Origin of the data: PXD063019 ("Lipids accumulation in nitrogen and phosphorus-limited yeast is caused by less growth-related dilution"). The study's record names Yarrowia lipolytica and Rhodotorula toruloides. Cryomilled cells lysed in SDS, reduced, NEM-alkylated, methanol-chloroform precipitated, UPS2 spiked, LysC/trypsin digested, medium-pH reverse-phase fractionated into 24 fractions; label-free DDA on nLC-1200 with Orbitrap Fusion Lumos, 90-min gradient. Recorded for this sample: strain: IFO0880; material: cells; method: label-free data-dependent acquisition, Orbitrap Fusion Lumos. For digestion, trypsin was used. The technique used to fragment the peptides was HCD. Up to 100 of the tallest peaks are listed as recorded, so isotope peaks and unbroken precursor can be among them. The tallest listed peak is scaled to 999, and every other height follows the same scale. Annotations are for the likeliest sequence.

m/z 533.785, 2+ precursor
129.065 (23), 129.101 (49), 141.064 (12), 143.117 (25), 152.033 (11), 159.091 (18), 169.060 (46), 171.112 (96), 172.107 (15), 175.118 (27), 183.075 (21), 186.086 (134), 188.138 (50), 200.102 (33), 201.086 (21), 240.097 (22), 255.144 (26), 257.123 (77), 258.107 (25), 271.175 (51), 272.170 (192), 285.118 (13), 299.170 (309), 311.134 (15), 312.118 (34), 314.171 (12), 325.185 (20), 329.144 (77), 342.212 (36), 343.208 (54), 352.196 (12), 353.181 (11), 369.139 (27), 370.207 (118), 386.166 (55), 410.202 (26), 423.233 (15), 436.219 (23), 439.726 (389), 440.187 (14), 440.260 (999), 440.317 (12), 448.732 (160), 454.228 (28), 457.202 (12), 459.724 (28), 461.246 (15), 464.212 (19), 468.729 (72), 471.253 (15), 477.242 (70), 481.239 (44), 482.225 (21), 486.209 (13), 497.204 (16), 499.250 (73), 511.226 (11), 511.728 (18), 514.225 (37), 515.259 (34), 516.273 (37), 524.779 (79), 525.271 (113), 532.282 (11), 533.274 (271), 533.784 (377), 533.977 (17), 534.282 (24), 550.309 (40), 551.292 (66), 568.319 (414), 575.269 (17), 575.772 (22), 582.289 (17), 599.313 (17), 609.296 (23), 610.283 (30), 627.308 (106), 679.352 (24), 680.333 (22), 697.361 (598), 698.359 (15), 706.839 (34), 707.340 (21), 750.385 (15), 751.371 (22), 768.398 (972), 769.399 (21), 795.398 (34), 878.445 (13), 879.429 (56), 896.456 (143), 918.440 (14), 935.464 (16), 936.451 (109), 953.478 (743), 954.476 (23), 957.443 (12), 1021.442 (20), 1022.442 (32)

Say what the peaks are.
y1 +R at 175.118; y2 +P at 272.170; y3 +A at 343.208; y4 +P at 440.260; y5 +Q at 568.319; y6 +E at 697.361; y7 +A at 768.398; y8 +Q at 896.456; y8++ at 448.732; y9 +G at 953.478; y9++ at 477.242; b2 +IG at 171.112; b3 +Q at 299.170; b4 +A at 370.207; b5 +E at 499.250; b6 +Q at 627.308; b8 +PA at 795.398; y2-NH3 at 255.144; y4-NH3 at 423.233; y5-NH3 at 551.292; y6-H2O at 679.352; y6-NH3 at 680.333; y7-H2O at 750.385; y7-NH3 at 751.371; y8-H2O at 878.445; y8-NH3 at 879.429; y8-H2O++ at 439.726; y9-H2O at 935.464; y9-NH3 at 936.451; y9-NH3++ at 468.729; b4-H2O at 352.196; b4-NH3 at 353.181; b5-H2O at 481.239; b5-NH3 at 482.225; b6-H2O at 609.296; b6-NH3 at 610.283; a2 at 143.117; a3 at 271.175; a4 at 342.212; a5 at 471.253; a6 at 599.313; parent-H2O++ at 524.779; parent-NH3++ at 525.271; parent++ at 533.784; int(QA-CO) at 172.107; int(AE-H2O) at 183.075; int(GQ) at 186.086; int(QA) at 200.102; int(AE) at 201.086; int(EQ-H2O) at 240.097; int(GQA) at 257.123; int(EQ) at 258.107; int(QAE-H2O) at 311.134; int(QAE) at 329.144; int(GQAE) at 386.166; int(QAEQ) at 457.202; parent++ isotope at 534.282; y6 isotope at 698.359; y7 isotope at 769.399; y9 isotope at 954.476

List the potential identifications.
IGQAEQPAPR
Chance of being right: 99%
Other contenders: none in contention

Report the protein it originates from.
RHTO0S16e00210g1_1 (RHTO0S_16e00210g, A0A061BJF0, Rhodotorula toruloides), residues 149 to 158; number of other genes with the same peptide: 1.

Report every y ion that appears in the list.
y1, y2, y3, y4, y5, y6, y7, y8 and y9.